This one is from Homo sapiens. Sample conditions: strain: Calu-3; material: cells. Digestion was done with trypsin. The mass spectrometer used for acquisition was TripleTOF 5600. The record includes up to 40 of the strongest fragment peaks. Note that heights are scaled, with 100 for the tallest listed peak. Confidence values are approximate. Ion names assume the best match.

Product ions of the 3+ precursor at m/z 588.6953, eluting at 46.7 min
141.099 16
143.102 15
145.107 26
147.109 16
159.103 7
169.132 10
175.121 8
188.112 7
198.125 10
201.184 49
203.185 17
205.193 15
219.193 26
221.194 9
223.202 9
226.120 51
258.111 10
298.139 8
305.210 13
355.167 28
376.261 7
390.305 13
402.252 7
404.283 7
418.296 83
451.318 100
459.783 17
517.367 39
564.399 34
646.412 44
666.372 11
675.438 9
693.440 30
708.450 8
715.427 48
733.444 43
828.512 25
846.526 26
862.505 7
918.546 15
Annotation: 451.318 (y1), 564.399 (y2), 693.440 (y3), 918.546 (y5), 459.783 (y5²⁺), 418.296 (b1), 517.367 (b2), 646.412 (b3), 733.444 (b4), 846.526 (b5), 675.438 (y3-H2O), 402.252 (y4-H2O²⁺), 715.427 (b4-H2O), 828.512 (b5-H2O), 390.305 (a1), 198.125 (internal PQ-CO), 226.120 (internal PQ)
Likeliest peptide: (itraq8)-LVESLPQEIK(itraq8) (confident)
Formula: C66[13C]14H138N18[15N]2O23; Precursor error: -0.8 ppm; Share of listed intensity explained: 64%; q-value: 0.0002; Protein: Large ribosomal subunit protein bL12m (MRPL12, P52815); Protein's organism: Homo sapiens; Residues the ladder does not order: P6-Q7